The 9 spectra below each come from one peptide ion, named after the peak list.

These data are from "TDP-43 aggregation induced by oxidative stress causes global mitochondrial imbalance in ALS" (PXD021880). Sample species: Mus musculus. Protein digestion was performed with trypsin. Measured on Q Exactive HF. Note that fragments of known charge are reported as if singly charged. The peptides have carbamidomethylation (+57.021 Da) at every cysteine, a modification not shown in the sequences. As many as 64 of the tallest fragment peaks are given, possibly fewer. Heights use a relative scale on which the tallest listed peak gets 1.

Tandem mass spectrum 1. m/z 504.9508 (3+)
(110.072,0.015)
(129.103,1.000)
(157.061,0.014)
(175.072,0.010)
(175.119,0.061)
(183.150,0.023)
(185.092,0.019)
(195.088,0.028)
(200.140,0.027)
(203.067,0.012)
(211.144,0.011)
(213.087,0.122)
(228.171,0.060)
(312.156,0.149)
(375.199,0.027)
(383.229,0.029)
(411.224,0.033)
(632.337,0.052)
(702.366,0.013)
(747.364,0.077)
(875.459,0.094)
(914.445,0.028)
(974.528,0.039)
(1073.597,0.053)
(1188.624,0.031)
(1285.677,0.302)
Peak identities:
175.119,y1
375.199,y3
632.337,y5
747.364,y6
875.459,y7
974.528,y8
1073.597,y9
1188.624,y10
1285.677,y11
228.171,b2
211.144,b2-NH3
312.156,internal PDV
411.224,internal PDVV
Match: VKPDVVKDKEAER 0.99
Molecular formula: C65H113N19O22 | Monoisotopic mass: 1511.8308 Da

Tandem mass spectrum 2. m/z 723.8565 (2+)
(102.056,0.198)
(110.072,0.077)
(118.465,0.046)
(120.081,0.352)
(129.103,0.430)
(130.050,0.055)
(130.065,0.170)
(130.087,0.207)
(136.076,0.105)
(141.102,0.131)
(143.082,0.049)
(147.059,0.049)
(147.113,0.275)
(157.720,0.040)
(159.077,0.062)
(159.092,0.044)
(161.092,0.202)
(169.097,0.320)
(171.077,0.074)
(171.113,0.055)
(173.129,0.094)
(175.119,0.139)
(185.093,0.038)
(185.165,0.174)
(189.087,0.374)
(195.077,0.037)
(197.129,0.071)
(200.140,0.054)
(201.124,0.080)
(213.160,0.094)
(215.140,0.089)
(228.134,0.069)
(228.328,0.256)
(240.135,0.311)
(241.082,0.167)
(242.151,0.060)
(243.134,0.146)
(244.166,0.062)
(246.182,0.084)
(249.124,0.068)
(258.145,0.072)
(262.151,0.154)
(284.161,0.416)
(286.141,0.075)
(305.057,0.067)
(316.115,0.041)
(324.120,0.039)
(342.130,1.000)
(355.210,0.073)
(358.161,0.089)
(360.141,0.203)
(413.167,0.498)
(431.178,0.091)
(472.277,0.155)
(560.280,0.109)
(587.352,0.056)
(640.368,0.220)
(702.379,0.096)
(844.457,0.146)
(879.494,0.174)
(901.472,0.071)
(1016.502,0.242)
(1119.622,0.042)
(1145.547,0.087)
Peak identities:
147.113,y1
246.182,y2
587.352,y5
702.379,y6
901.472,y8
1016.502,y9
1145.547,y10
189.087,b2
129.103,y1-H2O
130.087,y1-NH3
171.077,b2-H2O
284.161,b3-H2O
161.092,a2
316.115,internal EDA
358.161,internal LED
102.056,Imm-E
Match: TSLEDAQDNNLVK 0.99
Molecular formula: C59H99N17O25 | Monoisotopic mass: 1445.6998 Da

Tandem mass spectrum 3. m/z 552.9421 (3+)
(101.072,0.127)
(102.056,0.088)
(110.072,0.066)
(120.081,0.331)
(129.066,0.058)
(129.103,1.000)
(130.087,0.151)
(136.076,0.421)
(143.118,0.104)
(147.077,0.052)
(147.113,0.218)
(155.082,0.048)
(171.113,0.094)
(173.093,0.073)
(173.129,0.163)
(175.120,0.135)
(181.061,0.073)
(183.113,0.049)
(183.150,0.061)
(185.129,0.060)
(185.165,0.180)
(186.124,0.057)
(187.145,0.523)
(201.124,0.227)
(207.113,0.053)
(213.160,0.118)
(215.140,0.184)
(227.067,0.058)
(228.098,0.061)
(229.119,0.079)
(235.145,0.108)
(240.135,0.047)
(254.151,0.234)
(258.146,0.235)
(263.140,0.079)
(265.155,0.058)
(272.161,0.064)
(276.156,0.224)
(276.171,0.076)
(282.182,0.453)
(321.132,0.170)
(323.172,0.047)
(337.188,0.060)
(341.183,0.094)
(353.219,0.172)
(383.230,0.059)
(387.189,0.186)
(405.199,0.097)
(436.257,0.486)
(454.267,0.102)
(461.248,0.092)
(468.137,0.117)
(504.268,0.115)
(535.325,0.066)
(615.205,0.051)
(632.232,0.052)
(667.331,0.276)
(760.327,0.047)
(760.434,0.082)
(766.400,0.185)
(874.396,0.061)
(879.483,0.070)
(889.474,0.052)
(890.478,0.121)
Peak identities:
147.113,y1
276.156,y2
405.199,y3
504.268,y4
667.331,y5
766.400,y6
879.483,y7
129.103,y1-H2O
130.087,y1-NH3
258.146,y2-H2O
387.189,y3-H2O
227.067,b2-NH3
632.232,b6-H2O
760.327,b7-H2O
874.396,b8-NH3
101.072,a1
102.056,Imm-E
120.081,Imm-F
136.076,Imm-Y
Match: QDDGSFKIVYVEEK 0.99
Molecular formula: C74H113N17O26 | Monoisotopic mass: 1655.8043 Da

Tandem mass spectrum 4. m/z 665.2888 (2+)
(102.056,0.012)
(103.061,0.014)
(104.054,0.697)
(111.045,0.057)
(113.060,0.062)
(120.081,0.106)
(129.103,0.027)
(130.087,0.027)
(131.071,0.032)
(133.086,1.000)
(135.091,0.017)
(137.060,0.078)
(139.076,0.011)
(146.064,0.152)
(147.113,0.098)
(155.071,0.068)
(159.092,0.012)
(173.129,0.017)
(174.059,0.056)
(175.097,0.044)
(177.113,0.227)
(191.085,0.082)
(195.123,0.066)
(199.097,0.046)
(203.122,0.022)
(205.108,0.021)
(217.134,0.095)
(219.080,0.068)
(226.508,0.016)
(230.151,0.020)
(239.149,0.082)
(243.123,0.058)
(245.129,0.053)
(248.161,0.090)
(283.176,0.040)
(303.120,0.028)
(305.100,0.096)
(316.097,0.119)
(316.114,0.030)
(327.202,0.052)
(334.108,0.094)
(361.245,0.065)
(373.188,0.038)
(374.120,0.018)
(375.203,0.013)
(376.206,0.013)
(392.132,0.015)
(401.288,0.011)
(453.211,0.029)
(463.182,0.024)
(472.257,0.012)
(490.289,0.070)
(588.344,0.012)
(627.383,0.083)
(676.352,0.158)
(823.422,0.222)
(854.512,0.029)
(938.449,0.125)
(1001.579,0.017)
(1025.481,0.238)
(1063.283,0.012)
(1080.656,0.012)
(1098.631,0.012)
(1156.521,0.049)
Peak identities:
147.113,y1
248.161,y2
361.245,y3
490.289,y4
676.352,y6
823.422,y7
938.449,y8
1025.481,y9
1156.521,y10
174.059,b1
305.100,b2
392.132,b3
129.103,y1-H2O
130.087,y1-NH3
230.151,y2-H2O
374.120,b3-H2O
146.064,a1
191.085,internal MS-CO
219.080,internal MS
316.097,internal MSD-H2O
316.114,internal GEE
334.108,internal MSD
463.182,internal FGEE
102.056,Imm-E
104.054,Imm-M
120.081,Imm-F
Match: (ac)-MMSDFGEELTK 0.99
Molecular formula: C56H88N12O21S2 | Monoisotopic mass: 1328.5628 Da

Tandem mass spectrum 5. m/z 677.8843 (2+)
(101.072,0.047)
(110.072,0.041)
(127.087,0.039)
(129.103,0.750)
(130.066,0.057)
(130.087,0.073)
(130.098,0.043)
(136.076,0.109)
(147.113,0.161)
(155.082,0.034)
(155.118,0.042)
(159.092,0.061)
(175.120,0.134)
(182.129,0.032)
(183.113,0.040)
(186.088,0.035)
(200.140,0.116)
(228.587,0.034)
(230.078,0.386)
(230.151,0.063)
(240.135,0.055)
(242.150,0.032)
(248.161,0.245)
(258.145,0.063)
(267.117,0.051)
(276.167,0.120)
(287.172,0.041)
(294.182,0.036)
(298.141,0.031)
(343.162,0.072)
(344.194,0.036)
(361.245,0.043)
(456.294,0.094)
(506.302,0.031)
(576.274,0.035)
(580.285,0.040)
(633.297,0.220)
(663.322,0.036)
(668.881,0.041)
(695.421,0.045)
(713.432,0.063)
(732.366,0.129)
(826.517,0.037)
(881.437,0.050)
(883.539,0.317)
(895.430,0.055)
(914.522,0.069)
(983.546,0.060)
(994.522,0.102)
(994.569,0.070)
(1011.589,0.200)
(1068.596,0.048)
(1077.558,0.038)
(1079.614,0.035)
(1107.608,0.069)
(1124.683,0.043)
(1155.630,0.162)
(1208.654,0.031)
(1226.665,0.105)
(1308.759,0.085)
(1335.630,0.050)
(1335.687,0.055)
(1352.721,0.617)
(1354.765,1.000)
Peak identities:
147.113,y1
294.182,y2
1155.630,y9
1226.665,y10
200.140,b2
1208.654,b10
129.103,y1-H2O
130.087,y1-NH3
182.129,b2-H2O
183.113,b2-NH3
668.881,prec-H2O^2
1354.765,prec
136.076,Imm-Y
Match: KALETYEIIFK 0.90
Molecular formula: C65H103N13O18 | Monoisotopic mass: 1353.7544 Da

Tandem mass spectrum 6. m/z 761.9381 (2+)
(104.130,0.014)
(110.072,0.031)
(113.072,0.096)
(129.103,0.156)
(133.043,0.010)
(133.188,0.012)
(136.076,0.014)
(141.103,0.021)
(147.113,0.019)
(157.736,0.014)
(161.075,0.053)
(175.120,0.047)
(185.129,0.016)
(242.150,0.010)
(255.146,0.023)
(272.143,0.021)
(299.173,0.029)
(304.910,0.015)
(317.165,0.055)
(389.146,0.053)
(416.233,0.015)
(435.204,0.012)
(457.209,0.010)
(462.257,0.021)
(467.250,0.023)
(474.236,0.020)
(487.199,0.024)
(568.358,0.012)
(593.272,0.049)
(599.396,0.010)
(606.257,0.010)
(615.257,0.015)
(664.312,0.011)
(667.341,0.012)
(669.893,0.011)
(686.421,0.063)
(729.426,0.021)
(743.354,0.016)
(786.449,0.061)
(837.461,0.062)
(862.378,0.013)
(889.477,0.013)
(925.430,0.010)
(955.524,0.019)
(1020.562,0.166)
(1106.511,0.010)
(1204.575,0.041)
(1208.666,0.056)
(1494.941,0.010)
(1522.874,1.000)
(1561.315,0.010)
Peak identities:
175.120,y1
686.421,y6
955.524,y9
299.173,b3
568.358,b5
837.461,b8
255.146,y2-NH3
1522.874,prec
Match: GQLLRPGDLSTLPR 0.90
Molecular formula: C66H115N21O20 | Monoisotopic mass: 1521.8627 Da

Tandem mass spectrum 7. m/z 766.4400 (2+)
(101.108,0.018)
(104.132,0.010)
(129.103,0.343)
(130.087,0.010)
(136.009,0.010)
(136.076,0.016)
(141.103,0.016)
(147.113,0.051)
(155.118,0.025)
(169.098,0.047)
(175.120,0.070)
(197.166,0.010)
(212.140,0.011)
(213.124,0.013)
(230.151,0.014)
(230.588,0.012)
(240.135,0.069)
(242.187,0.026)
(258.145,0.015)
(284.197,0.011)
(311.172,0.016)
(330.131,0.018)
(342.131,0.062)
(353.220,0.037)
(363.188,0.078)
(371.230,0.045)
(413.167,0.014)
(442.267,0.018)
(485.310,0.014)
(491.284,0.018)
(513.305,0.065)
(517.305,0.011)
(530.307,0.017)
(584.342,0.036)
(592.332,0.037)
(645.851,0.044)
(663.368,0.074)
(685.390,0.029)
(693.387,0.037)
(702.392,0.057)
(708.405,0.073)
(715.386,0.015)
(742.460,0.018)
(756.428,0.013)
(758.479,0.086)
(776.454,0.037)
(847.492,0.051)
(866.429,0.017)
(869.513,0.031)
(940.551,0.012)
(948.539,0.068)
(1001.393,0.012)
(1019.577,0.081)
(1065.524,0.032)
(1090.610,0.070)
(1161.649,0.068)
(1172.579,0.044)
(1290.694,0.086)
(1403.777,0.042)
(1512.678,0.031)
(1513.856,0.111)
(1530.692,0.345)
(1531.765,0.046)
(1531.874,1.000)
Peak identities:
147.113,y1
363.188,y3
491.284,y4
592.332,y5
663.368,y6
776.454,y7
847.492,y8
948.539,y9
1019.577,y10
1090.610,y11
1161.649,y12
1290.694,y13
645.851,y13^2
1403.777,y14
702.392,y14^2
242.187,b2
371.230,b3
442.267,b4
513.305,b5
584.342,b6
685.390,b7
756.428,b8
869.513,b9
940.551,b10
693.387,b14^2
129.103,y1-H2O
130.087,y1-NH3
258.145,y2-H2O
353.220,b3-H2O
101.108,a1
485.310,a5
1531.874,prec
Match: KLEAAATALATKSEK 0.99
Molecular formula: C66H118N18O23 | Monoisotopic mass: 1530.8617 Da

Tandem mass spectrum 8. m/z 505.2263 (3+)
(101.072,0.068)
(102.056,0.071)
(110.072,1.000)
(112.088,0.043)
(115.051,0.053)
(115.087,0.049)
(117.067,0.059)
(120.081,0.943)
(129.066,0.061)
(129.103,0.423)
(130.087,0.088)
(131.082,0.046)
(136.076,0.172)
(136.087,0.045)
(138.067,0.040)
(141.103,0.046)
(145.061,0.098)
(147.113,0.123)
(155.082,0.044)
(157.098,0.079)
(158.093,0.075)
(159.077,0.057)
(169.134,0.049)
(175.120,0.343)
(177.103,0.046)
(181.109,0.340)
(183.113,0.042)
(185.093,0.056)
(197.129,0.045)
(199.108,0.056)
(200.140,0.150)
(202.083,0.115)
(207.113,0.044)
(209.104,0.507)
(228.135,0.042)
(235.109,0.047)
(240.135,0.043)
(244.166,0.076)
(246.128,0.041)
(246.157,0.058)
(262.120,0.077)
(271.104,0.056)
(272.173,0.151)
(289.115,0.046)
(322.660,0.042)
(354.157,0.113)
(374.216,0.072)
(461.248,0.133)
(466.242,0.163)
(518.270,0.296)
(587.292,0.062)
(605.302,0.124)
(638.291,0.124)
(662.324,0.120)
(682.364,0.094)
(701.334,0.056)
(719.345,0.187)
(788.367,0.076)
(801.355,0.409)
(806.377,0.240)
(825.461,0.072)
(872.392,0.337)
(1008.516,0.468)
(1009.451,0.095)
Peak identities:
175.120,y1
246.157,y2
374.216,y3
461.248,y4
518.270,y5
605.302,y6
662.324,y7
719.345,y8
806.377,y9
115.051,b2
262.120,b3
158.093,y1-NH3
587.292,y6-H2O
322.660,y7-H2O^2
701.334,y8-H2O
788.367,y9-H2O
202.083,internal SGG
271.104,internal SSN-H2O
289.115,internal SSN
101.072,Imm-Q
112.088,Imm-R-NH3
120.081,Imm-F
Match: GGFSSNSASGGSGSQAR 0.99
Molecular formula: C58H92N22O26 | Monoisotopic mass: 1512.6553 Da

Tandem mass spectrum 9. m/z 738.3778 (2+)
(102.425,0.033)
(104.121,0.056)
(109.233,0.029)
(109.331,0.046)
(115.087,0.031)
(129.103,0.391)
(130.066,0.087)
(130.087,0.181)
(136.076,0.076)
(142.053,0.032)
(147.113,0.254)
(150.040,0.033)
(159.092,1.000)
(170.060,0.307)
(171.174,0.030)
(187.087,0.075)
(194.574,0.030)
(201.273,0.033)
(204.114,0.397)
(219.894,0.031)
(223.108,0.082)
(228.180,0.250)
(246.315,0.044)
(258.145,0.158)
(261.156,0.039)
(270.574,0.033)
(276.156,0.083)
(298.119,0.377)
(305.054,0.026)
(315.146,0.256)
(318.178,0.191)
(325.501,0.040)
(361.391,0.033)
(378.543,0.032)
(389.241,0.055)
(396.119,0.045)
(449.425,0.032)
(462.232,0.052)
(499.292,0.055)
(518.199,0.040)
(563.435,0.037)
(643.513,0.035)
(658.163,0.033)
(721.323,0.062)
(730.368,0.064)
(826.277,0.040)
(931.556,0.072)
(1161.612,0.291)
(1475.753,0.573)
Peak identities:
147.113,y1
276.156,y2
389.241,y3
931.556,y8
1161.612,y10
315.146,b2
129.103,y1-H2O
130.087,y1-NH3
258.145,y2-H2O
499.292,y4-H2O
298.119,b2-NH3
1475.753,prec
159.092,Imm-W
Match: WQDDTGKKQLEK 0.90
Molecular formula: C64H102N18O22 | Monoisotopic mass: 1474.7416 Da